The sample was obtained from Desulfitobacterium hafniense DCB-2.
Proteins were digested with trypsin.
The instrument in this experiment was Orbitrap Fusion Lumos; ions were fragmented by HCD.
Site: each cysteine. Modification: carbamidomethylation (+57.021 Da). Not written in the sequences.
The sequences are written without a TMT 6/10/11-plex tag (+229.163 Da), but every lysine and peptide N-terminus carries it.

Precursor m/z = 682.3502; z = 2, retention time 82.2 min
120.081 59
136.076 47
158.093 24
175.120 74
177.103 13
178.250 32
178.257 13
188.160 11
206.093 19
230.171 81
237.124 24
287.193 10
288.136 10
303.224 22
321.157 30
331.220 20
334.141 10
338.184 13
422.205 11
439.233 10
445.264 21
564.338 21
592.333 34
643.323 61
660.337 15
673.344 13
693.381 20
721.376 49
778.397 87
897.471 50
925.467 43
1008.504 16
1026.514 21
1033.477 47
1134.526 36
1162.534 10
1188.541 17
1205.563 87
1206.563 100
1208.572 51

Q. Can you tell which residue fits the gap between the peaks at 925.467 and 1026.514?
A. For a gap of 101.047, the match is threonine (T), with residue mass 101.048.

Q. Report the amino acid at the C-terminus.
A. R, that is, arginine.

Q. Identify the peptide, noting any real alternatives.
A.
- TGGFEGFTYR - 99%

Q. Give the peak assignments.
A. y1 = 175.120, y2 = 338.184, y3 = 439.233, y5 = 643.323, y9 = 1033.477, b1 = 331.220, b3 = 445.264, b4 = 592.333, b5 = 721.376, b6 = 778.397, b7 = 925.467, b8 = 1026.514, y1-NH3 = 158.093, y2-NH3 = 321.157, y3-NH3 = 422.205, b8-H2O = 1008.504, a1 = 303.224, a4 = 564.338, a5 = 693.381, a7 = 897.471, precursor-H2O 2+ = 673.344, GFE internal = 334.141, immonium F = 120.081, immonium Y = 136.076, intact tag = 230.171

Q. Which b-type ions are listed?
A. b1, b3, b4, b5, b6, b7 and b8.

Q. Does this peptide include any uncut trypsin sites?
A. No missed cleavages.

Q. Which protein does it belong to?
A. pyridoxal kinase (Dhaf_2653, B8FW67), residues 47 to 56.